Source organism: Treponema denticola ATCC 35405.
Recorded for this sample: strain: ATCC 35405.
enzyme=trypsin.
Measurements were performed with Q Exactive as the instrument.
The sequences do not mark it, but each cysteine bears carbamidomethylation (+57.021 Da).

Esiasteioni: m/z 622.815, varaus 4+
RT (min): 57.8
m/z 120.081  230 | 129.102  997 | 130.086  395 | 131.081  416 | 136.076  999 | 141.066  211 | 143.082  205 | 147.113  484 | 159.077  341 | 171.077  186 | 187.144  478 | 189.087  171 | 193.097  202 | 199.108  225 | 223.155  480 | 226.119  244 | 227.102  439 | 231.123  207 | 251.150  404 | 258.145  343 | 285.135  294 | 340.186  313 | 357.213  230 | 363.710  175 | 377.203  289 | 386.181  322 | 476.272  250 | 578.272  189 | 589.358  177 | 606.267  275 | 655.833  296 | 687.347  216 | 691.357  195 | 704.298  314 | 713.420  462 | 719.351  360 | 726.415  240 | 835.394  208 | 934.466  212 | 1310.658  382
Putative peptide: GTSTLGYTFHIPEDDKHIVTEK (90%)
Protein: ATP-dependent zinc metalloprotease FtsH (ftsH, Q73QH3); Position in protein: 492-513; Measured neutral mass: 2487.231 Da
Explained peaks: 120.08 -> F immonium, 129.10 -> y1-18, 130.09 -> y1-17, 131.08 -> a2, 136.08 -> Y immonium, 141.07 -> b2-18, 147.11 -> y1, 159.08 -> b2, 171.08 -> internal TS-18, 189.09 -> internal TS, 199.11 -> internal PE-28, 223.16 -> internal HI-28, 227.10 -> internal PE, 251.15 -> internal HI, 258.15 -> y2-18, 285.14 -> internal FH, 340.19 -> internal IPE, 363.71 -> y6^2+, 377.20 -> y3, 386.18 -> internal TFH, 476.27 -> y4, 589.36 -> y5, 655.83 -> y11^2+, 726.42 -> y6, 1310.66 -> y11